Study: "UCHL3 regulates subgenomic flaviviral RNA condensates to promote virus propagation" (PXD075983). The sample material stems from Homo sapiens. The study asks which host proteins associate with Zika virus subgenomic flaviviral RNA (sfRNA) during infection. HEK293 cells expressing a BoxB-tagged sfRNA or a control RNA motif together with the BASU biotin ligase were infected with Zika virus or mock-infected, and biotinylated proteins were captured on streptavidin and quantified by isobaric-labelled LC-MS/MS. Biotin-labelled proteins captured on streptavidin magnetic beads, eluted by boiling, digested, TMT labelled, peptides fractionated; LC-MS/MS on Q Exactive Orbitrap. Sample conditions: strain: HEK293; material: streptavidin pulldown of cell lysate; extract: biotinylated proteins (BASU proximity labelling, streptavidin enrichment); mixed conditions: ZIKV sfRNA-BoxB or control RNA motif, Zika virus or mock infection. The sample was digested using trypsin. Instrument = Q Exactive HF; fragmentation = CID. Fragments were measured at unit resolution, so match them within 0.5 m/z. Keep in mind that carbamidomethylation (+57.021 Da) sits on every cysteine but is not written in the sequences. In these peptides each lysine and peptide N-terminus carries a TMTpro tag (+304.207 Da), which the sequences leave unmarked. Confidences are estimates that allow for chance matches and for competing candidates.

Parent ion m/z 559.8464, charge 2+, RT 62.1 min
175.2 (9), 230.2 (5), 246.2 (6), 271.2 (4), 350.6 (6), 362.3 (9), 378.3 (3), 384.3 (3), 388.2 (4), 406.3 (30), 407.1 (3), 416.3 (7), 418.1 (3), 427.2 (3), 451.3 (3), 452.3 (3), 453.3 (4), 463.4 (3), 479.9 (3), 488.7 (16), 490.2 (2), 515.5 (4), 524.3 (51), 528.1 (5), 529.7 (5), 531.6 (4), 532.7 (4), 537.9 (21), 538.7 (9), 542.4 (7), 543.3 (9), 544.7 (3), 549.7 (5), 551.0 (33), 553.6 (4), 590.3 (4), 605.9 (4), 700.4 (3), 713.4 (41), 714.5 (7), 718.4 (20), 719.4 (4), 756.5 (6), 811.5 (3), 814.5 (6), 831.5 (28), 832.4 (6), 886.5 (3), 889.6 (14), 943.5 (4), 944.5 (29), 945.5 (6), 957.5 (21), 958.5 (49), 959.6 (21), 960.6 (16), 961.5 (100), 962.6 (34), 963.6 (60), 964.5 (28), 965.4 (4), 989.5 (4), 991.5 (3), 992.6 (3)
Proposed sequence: TPSQIIR
Estimated probability: 90%
Modified residues: only the fixed ones
Chemical formula: C43[13C]7H88N12[15N]2O14
Precursor error: +0.2 ppm
Share of listed intensity explained: 29%
From protein: OTU domain-containing protein 4 (OTUD4, Q01804)
Protein's organism: Homo sapiens
Observed mass: 1117.678 Da
Stretches of unproven order: P2-S3
Annotated peaks: 175.2 y1 | 271.2 y2-17 | 378.3 a1 | 384.3 y3-17 | 406.3 b1 | 407.1 b1 13C | 551.0 precursor-18(2+) | 590.3 b3 | 700.4 b4-18 | 713.4 y6 | 714.5 y6 13C | 718.4 b4 | 719.4 b4 13C | 814.5 b5-17 | 831.5 b5 | 832.4 b5 13C | 944.5 b6 | 945.5 b6 13C